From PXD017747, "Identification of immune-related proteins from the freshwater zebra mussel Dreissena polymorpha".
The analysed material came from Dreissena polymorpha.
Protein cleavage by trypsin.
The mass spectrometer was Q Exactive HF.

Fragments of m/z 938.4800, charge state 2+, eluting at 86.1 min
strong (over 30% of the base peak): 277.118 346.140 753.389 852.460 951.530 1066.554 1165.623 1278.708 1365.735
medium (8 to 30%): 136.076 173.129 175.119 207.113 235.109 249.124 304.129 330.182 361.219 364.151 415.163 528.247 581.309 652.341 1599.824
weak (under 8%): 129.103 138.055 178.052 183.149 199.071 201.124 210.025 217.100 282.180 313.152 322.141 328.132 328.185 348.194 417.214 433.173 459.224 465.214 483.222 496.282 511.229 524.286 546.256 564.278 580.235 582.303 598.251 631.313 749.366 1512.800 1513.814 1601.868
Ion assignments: 175.119 [y1], 361.219 [y3], 524.286 [y4], 581.309 [y5], 652.341 [y6], 753.389 [y7], 852.460 [y8], 951.530 [y9], 1066.554 [y10], 1165.623 [y11], 1278.708 [y12], 1365.735 [y13], 1512.800 [y14], 277.118 [b2], 364.151 [b3], 598.251 [b5], 564.278 [y5-NH3], 346.140 [b3-H2O], 580.235 [b5-H2O], 249.124 [a2], 173.129 [internal SI-CO], 201.124 [internal SI], 207.113 [internal SF-CO], 235.109 [internal SF], 304.129 [internal SFS-H2O], 322.141 [internal SFS], 328.185 [internal IVD], 330.182 [internal FSI-H2O], 348.194 [internal FSI], 136.076 [Y immonium], 1513.814 [y14 isotope]
Leading candidate: FESFSIVDVVTAGYSVR (secure)
Mods: none
Elemental formula: C86H130N20O27
Monoisotopic mass: 1874.9414 Da
Share of listed intensity explained: 86%
Bond coverage: 14 of 16
Protein match: Uncharacterized protein (DPMN_031324, A0A9D4RH80)
Organism: Dreissena polymorpha